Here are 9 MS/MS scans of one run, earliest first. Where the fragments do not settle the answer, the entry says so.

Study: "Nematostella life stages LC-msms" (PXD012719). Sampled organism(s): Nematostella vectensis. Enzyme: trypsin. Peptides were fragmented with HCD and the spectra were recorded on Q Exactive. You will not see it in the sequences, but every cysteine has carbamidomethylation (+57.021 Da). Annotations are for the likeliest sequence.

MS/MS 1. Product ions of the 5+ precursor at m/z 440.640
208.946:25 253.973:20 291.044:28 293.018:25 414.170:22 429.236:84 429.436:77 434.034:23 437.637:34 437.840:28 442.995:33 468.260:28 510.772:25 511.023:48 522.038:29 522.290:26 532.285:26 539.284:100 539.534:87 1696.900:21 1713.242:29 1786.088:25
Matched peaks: no ion series assigned
Possible identities: no confident match

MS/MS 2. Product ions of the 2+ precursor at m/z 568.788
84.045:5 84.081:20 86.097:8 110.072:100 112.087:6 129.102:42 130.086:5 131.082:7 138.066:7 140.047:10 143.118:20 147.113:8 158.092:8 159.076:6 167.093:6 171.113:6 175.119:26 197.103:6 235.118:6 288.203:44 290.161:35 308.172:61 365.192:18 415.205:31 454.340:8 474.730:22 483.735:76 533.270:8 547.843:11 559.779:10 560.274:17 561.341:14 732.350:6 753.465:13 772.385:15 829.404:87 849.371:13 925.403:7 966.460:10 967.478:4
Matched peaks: no ion series assigned
Possible identities: not identified

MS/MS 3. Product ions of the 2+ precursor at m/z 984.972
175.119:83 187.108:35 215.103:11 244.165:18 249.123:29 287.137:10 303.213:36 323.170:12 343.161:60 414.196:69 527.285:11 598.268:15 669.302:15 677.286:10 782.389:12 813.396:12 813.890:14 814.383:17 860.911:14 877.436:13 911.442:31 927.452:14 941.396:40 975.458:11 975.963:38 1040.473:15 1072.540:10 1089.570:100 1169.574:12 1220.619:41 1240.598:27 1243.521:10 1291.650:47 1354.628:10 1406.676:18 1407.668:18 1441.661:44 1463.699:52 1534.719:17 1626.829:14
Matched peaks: no ion series assigned
Possible identities: no confident match

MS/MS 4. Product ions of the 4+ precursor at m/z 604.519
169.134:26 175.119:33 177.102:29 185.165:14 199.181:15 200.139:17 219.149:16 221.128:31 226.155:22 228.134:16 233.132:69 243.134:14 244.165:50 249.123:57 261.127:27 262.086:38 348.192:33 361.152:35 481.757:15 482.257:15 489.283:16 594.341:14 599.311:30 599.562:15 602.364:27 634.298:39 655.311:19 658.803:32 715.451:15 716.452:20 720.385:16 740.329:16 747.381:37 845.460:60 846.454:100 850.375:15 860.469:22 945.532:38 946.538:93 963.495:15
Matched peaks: no ion series assigned
Possible identities: not identified

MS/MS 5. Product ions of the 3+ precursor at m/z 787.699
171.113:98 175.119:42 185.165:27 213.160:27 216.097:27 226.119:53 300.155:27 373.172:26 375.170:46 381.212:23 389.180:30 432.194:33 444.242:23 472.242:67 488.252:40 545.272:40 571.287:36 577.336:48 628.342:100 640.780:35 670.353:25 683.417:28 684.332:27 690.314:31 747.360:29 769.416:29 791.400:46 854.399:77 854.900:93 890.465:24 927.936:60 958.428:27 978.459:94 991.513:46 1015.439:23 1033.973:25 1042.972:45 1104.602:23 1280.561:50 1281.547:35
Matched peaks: no ion series assigned
Possible identities: no reliable match

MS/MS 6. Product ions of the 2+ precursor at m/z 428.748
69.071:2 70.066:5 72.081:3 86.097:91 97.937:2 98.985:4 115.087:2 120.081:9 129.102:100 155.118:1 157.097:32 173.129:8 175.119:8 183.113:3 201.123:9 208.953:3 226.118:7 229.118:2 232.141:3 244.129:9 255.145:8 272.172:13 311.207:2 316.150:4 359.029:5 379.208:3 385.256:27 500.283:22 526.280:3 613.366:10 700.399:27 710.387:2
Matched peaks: y(1) = 175.119; y(2) = 272.172; y(3) = 385.256; y(5) = 613.366; b(2) = 244.129; y(2)-NH3 = 255.145; b(2)-H2O = 226.118; int. EV-CO = 201.123; int. EV = 229.118; imm P = 70.066; imm V = 72.081; imm L/I = 86.097
Possible identities:
#1 DKEVIPR (45%)
#2 EVDKLPR (10%)
More than one peptide fits the precursor and some of the fragments.

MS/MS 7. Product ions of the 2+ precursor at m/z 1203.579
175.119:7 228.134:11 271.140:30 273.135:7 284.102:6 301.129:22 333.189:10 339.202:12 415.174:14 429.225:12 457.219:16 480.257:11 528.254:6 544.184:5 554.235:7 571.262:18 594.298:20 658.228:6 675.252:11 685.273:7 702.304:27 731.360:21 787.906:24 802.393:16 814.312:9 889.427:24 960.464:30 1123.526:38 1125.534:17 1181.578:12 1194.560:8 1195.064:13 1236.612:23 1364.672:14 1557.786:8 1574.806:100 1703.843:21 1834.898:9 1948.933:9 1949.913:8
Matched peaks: y(1) = 175.119; y(3) = 333.189; y(4) = 480.257; y(5) = 594.298; y(6) = 731.360; y(7) = 802.393; y(8) = 889.427; b(2) = 228.134; b(4) = 528.254; prec-NH3^2 = 1195.064; int. PLQ = 339.202; int. NWN = 415.174
Possible identities:
#1 LNWNM(+15.99)EPLQLYVSAHNFGTR (90%)
Backbone bonds with an ion: 9 of 19; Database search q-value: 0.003; Source protein: Uncharacterized protein (NEMVEDRAFT_v1g56592, A7RN60); Location: 50-69

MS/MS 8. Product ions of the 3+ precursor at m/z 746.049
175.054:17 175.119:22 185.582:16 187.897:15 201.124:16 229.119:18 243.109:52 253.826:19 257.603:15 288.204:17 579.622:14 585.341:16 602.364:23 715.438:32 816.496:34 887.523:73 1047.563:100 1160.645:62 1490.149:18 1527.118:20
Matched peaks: no ion series assigned
Possible identities: not identified

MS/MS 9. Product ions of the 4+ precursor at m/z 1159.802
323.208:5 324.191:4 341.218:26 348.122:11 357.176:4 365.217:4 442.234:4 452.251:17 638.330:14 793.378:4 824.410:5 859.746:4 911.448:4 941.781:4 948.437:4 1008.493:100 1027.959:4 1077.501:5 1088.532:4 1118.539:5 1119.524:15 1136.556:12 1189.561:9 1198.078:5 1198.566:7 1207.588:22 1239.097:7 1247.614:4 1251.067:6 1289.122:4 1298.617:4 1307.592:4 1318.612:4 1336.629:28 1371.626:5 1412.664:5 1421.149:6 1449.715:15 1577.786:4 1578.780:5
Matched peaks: no ion series assigned
Possible identities: unknown